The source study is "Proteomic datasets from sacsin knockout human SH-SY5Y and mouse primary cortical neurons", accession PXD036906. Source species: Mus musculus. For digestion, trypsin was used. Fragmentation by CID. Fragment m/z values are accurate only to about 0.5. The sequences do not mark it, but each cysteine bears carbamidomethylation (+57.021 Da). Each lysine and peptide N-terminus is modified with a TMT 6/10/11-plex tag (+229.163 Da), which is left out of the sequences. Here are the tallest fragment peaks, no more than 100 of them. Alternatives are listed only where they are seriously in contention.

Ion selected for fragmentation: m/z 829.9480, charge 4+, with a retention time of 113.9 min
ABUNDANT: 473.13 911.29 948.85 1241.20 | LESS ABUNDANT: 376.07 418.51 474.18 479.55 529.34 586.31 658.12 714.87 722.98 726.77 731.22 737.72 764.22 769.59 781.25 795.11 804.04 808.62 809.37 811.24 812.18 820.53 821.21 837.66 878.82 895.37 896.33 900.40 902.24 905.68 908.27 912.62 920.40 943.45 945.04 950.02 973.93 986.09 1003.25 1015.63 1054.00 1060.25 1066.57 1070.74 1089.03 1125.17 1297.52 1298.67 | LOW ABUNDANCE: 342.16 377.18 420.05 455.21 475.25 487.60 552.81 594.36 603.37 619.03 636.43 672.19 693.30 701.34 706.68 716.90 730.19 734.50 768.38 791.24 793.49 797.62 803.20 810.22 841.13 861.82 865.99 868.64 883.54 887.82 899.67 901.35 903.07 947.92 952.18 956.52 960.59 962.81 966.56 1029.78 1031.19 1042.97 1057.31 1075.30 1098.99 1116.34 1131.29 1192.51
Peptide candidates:
- AAGTTVVEVEEIVDIGSFAPEDIHIPK and a sodium ion in place of a proton (+21.982 Da), position not fixed by the fragments - 90%
Source protein: Succinyl-CoA:3-ketoacid coenzyme A transferase 1, mitochondrial (Oxct1, Q9D0K2)
Protein positions: 237-263
Taxon: Mus musculus
Peak identities: y1 (376.07), y2 (473.13), y2 M+1 (474.18), y3 (586.31), b12 2+ (714.87), b6 (730.19), y14 2+ (895.37), y15 2+ (945.04), b22 2+ (1241.20), b23 2+ or b11-H2O (1297.52)